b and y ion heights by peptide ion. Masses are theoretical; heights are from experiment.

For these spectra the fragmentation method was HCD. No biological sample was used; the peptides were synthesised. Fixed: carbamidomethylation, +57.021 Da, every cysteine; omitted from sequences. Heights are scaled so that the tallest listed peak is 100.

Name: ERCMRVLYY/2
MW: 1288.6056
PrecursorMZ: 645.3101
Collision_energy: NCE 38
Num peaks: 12
182.0812 80 y1
286.1510 15 b2
345.1445 47 y2
367.1653 100 b5(2+)
416.6995 13 b6(2+)
446.1816 9 b3
473.2415 24 b7(2+)
554.7731 35 b8(2+)
580.7888 62 y8(2+)
713.3981 7 y5
844.4386 15 y6
1004.4692 39 y7

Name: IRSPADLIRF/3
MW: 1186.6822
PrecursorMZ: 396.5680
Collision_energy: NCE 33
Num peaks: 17
166.0863 5 y1
179.1159 5 b3(2+)
218.1394 1 y3(2+)
227.6423 7 b4(2+)
270.1924 27 b2
274.6814 2 y4(2+)
320.6743 3 b6(2+)
322.1874 34 y2
357.2245 57 b3
435.2714 100 y3
525.3143 28 b5
537.8063 4 y9(2+)
548.3555 60 y4
640.3413 88 b6
663.3824 71 y5
734.4196 7 y6
753.4254 5 b7

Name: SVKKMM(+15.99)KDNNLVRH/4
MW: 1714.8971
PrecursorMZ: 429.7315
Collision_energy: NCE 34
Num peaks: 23
156.0768 51 y1
187.1077 14 b2
206.1268 4 y3(2+)
262.6688 7 y4(2+)
312.1779 31 y2
319.6903 1 y5(2+)
376.7117 2 y6(2+)
398.1986 2 b10(3+)
411.2463 100 y3
425.2379 3 b7(2+)
434.2252 3 y7(2+)
443.2976 2 b4
482.7513 2 b8(2+)
498.2727 6 y8(2+)
510.6062 9 y12(3+)
524.3303 22 y4
539.7728 7 b9(2+)
596.7943 17 b10(2+)
637.3106 4 y10(2+)
638.3733 5 y5
701.3581 4 y11(2+)
752.4162 4 y6
867.4431 3 y7

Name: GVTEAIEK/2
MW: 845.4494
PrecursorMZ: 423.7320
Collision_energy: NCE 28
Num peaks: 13
147.1128 13 y1
157.0972 27 b2
258.1448 11 b3
276.1554 14 y2
345.6871 12 y6(2+)
389.2395 8 y3
395.2213 1 y7(2+)
458.2245 1 b5
460.2766 27 y4
571.3086 3 b6
589.3192 16 y5
690.3668 100 y6
700.3512 2 b7

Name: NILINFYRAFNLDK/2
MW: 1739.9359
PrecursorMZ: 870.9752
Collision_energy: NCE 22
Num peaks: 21
147.1128 71 y1
228.1343 59 b2
262.1397 20 y2
341.2183 73 b3
375.2238 16 y3
454.3024 26 b4
489.2667 31 y4
707.3723 14 y6
740.4090 15 b12(2+)
757.4117 100 y12(2+)
797.9225 18 b13(2+)
863.4734 20 y7
1026.5367 23 y8
1034.5781 17 b8
1252.6837 37 b10
1287.6481 45 y10
1366.7267 18 b11
1400.7321 30 y11
1479.8107 14 b12
1513.8162 13 y12
1594.8376 45 b13

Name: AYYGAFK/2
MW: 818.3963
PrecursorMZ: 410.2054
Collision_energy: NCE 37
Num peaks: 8
147.1128 71 y1
235.1077 12 b2
294.1812 100 y2
365.2183 21 y3
422.2398 69 y4
455.1925 3 b4
585.3031 49 y5
748.3665 5 y6

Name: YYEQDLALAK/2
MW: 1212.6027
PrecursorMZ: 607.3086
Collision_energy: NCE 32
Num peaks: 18
147.1128 24 y1
218.1499 49 y2
327.1339 45 b2
331.2340 43 y3
379.7240 1 y7(2+)
402.2711 39 y4
444.2453 1 y8(2+)
456.1765 8 b3
515.3552 24 y5
525.7769 3 y9(2+)
584.2351 1 b4
630.3821 33 y6
699.2620 3 b5
758.4407 35 y7
812.3461 1 b6
883.3832 3 b7
887.4833 100 y8
1050.5466 28 y9

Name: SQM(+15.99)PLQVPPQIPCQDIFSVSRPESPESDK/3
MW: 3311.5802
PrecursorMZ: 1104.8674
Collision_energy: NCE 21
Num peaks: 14
216.0979 12 b2
363.1333 20 b3
573.2701 6 b5
701.3287 15 b6
732.8519 2 y13(2+)
800.3971 77 b7
1039.4784 15 y18(2+)
1096.0204 9 y19(2+)
1208.5760 2 y21(2+)
1235.6453 5 b11
1257.1025 100 y22(2+)
1306.6367 10 y23(2+)
1370.6660 3 y24(2+)
1475.7344 12 y26(2+)

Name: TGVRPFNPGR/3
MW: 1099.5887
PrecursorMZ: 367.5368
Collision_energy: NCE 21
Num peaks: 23
159.0764 9 b2
165.1002 11 y3(2+)
175.1190 2 y1
207.6266 1 b4(2+)
222.1217 1 y4(2+)
232.1404 3 y2
256.1530 1 b5(2+)
258.1448 1 b3
329.1932 33 y3
329.6872 1 b6(2+)
344.1823 1 y6(2+)
386.7086 7 b7(2+)
414.2459 2 b4
422.2328 14 y7(2+)
443.2361 4 y4
463.7458 2 b9(2+)
471.7670 43 y8(2+)
500.2778 100 y9(2+)
511.2987 1 b5
590.3045 1 y5
658.3671 8 b6
687.3573 3 y6
772.4100 5 b7

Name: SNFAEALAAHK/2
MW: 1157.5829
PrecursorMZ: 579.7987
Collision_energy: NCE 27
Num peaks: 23
147.1128 9 y1
202.0822 100 b2
284.1717 18 y2
349.1506 50 b3
355.2088 14 y3
370.2085 2 y7(2+)
405.7271 3 y8(2+)
420.1878 16 b4
426.2459 25 y4
479.2613 48 y9(2+)
506.7460 1 b10(2+)
536.2827 10 y10(2+)
539.3300 25 y5
549.2303 6 b5
610.3671 50 y6
620.2675 5 b6
733.3515 3 b7
739.4097 71 y7
804.3887 2 b8
810.4468 81 y8
875.4258 2 b9
957.5153 41 y9
1012.4847 3 b10

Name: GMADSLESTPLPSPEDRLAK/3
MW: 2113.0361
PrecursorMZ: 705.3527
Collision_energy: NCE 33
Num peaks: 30
147.1128 6 y1
189.0692 35 b2
218.1499 1 y2
260.1064 8 b3
375.1333 5 b4
414.7323 15 y7(2+)
458.2484 4 y8(2+)
462.1653 4 b5
487.3351 10 y4
506.7747 39 y9(2+)
563.3168 4 y10(2+)
575.2494 2 b6
602.3621 6 y5
611.8431 29 y11(2+)
662.3670 11 y12(2+)
704.2920 3 b7
705.8830 16 y13(2+)
731.4046 1 y6
770.4043 18 y14(2+)
826.9464 10 y15(2+)
828.4574 27 y7
870.4623 12 y16(2+)
915.4894 13 y8
927.9758 11 y17(2+)
963.4944 15 y18(2+)
1012.5422 100 y9
1125.6262 5 y10
1222.6790 47 y11
1323.7267 3 y12
1410.7587 4 y13

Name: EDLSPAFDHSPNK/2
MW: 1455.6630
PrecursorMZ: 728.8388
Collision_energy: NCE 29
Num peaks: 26
147.1128 4 y1
245.0768 49 b2
261.1557 4 y2
358.1609 26 b3
358.2085 19 y3
422.7010 2 y7(2+)
445.1929 11 b4
445.2405 11 y4
458.2196 3 y8(2+)
506.7460 80 y9(2+)
542.2457 2 b5
550.2620 35 y10(2+)
582.2994 18 y5
606.8040 12 y11(2+)
613.2828 2 b6
664.3175 3 y12(2+)
697.3264 12 y6
760.3512 1 b7
844.3948 14 y7
875.3781 1 b8
915.4319 11 y8
1012.4847 100 y9
1099.5167 25 y10
1212.6007 4 y11
1310.5648 2 b12
1327.6277 1 y12

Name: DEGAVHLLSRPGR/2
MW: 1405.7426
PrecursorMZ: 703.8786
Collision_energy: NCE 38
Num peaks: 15
175.1190 100 y1
245.0768 22 b2
302.0983 41 b3
329.1932 39 y3
373.1354 42 b4
468.2803 25 y8(2+)
517.8145 11 y9(2+)
581.8438 30 y11(2+)
609.2627 23 b6
646.3651 41 y12(2+)
685.4104 17 y6
722.3468 14 b7
798.4944 8 y7
935.5533 9 y8
1078.5640 9 b10

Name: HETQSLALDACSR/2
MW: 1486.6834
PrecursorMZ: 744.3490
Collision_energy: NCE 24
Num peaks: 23
175.1190 4 y1
262.1510 3 y2
267.1088 99 b2
368.1565 14 b3
422.1816 4 y3
493.2188 36 y4
496.2150 11 b4
583.2471 11 b5
608.2457 17 y5
675.8195 4 y12(2+)
696.3311 15 b6
721.3298 20 y6
767.3682 13 b7
792.3669 33 y7
880.4523 9 b8
905.4509 13 y8
992.4830 24 y9
995.4792 21 b9
1066.5164 2 b10
1120.5415 19 y10
1221.5892 100 y11
1226.5470 3 b11
1350.6318 28 y12